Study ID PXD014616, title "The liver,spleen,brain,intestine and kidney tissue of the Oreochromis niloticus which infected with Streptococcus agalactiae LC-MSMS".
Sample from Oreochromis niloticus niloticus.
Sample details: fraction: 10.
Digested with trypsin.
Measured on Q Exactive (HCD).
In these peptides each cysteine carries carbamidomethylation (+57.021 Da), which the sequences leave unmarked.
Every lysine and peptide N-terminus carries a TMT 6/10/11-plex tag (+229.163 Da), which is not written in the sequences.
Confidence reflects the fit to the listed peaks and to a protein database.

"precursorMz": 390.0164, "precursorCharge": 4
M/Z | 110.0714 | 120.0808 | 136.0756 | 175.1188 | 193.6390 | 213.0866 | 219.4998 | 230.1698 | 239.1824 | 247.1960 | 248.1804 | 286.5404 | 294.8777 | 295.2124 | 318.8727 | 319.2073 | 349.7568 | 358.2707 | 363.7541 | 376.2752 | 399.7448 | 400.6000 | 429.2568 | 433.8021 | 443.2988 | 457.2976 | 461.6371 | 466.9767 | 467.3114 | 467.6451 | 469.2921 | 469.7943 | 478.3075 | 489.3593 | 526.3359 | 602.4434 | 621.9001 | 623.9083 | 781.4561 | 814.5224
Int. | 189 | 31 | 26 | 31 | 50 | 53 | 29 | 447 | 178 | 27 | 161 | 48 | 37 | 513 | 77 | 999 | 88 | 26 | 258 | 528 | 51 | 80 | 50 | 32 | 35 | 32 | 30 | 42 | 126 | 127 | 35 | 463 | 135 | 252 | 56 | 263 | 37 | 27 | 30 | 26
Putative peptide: RKPDILK (prob. 99%)
Mods: only the fixed ones | Mass error: -1.1 ppm | Share of listed intensity explained: 62% | Bonds covered: 5 of 6 | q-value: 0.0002 | Protein: Chloride intracellular channel protein (CLIC1, I3KUE9) | Location: 51-57
Identified fragments:
b_4(3+) 319.2073
y_1 376.2752
b_4-17(2+) 469.7943
intact tag 230.1698
y_3 602.4434
b_2-17(2+) 363.7541
y_2 489.3593
b_4(2+) 478.3075
b_5-17(2+) 526.3359
PD internal 213.0866
b_1(2+) 193.6390
y_5 814.5224